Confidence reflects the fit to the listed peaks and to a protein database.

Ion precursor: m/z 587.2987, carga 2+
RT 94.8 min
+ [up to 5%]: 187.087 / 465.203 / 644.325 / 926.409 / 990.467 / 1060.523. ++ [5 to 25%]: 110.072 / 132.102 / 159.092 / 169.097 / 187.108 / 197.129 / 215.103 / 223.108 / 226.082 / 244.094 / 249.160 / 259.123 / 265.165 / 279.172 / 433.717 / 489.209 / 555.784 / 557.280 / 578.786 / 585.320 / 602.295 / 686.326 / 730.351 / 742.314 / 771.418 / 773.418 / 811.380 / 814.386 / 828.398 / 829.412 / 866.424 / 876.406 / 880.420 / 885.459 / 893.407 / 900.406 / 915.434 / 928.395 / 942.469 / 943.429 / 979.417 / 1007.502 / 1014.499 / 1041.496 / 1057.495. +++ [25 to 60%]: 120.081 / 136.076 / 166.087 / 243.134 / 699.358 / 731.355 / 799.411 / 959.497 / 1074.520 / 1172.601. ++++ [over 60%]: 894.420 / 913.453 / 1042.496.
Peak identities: y1 = 132.102, Imm-W = 159.092, a2 = 187.108, b2 = 215.103, y2-H2O = 243.134, b4 = 557.280, parent-NH3++ = 578.786, b5 = 686.326, a6 = 771.418, y6 = 773.418, b6 = 799.411, a7 = 885.459, b7 = 913.453, y7-NH3 = 942.469, y7 = 959.497, a8 = 1014.499, b8 = 1042.496, y8-NH3 = 1057.495, y8 = 1074.520
Proposed sequence: VDWRELNEL (high)
Modifications: none
Elemental formula: C52H80N14O17
Calculated mass: 1172.5826 Da
Mass error: +0.2 ppm
Explained intensity: 41%
Organism: Homo sapiens
Precursor neutral mass: 1172.583 Da

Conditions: Species: Homo sapiens. Recorded for this sample: material: primary tumor tissue (large intestine); clinical group: colorectal adenocarcinoma; extract: HLA class I peptides (W6/32 immunoprecipitation). The peptides under study were measured in the absence of a protease digestion step. MS instrument: Orbitrap Ascend.